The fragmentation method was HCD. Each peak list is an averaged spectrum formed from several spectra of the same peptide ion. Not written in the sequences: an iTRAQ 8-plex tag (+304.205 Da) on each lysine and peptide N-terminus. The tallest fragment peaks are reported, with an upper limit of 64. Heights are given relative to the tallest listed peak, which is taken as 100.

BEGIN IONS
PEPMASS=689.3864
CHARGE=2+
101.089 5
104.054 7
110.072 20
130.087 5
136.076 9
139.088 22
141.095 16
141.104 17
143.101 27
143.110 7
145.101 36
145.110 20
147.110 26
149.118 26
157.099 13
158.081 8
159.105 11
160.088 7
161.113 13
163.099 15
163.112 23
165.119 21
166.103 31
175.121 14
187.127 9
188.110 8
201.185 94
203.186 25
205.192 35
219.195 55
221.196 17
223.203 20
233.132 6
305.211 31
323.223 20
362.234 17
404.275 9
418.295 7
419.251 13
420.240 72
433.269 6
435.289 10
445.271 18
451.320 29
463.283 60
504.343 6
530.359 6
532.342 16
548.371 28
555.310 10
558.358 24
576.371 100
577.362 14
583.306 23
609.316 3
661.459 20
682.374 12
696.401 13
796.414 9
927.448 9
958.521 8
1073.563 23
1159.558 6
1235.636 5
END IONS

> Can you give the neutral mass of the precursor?
It comes to 1376.758 Da, via (m/z − 1.00728) × 2.

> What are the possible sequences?
DYVGGMK
Match probability: 99%

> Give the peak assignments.
- M immonium, 104.054
- Y immonium, 136.076
- whole tag, 305.211
- b1, 420.240
- y1, 451.320
- a2, 555.310
- b2, 583.306
- b3, 682.374
- y4, 696.401
- b5, 796.414
- b6, 927.448
- y6, 958.521

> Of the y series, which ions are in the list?
y1, y4 and y6.

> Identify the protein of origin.
Poly(A) polymerase I (pcnB, P0ABF1), residues 179 to 185.